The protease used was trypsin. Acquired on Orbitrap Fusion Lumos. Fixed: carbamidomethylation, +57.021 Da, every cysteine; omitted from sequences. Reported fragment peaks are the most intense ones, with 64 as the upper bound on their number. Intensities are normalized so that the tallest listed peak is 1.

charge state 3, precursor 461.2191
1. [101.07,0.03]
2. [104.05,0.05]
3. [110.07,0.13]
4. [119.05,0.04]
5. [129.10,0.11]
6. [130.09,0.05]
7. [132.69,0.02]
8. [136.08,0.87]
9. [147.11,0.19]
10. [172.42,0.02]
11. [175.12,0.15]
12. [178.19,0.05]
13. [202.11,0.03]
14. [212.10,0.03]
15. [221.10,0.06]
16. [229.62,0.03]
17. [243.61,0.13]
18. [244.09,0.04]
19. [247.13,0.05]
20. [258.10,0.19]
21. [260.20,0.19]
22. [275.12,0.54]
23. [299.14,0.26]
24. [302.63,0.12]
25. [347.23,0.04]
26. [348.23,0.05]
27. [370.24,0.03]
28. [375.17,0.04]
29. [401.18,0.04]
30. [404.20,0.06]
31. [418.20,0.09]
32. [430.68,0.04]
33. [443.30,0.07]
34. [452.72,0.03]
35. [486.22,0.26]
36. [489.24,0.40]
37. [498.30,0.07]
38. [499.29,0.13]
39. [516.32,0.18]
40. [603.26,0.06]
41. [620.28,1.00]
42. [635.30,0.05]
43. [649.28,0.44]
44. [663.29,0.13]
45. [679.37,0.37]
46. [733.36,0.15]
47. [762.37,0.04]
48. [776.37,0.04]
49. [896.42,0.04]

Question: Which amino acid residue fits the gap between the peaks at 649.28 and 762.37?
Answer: Delta = 113.09; match: leucine or isoleucine (L/I) (residue mass 113.08).

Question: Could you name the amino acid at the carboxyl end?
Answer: R = arginine.

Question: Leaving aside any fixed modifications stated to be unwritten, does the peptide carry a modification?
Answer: No.

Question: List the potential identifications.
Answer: HHPNYLMANER
Est. probability: 99%

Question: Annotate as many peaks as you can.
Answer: y_1 +R at 175.12, y_3 +NE at 418.20, y_4 +A at 489.24, y_5 +M at 620.28, y_6 +L at 733.36, y_7 +Y at 896.42, b_2 +HH at 275.12, b_4 +PN at 486.22, b_4 2+ at 243.61, b_5 +Y at 649.28, b_6 +L at 762.37, y_3-NH3 at 401.18, y_5-NH3 at 603.26, a_2 at 247.13, int PN at 212.10, int NE at 244.09, int PNY at 375.17, Imm-M at 104.05, Imm-H at 110.07, Imm-Y at 136.08

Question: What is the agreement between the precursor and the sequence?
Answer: Calc. m/z 461.2192, error -0.2 ppm.

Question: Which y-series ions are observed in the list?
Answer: y1, y3, y4, y5, y6 and y7.

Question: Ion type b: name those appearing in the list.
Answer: b2, b4, b5 and b6.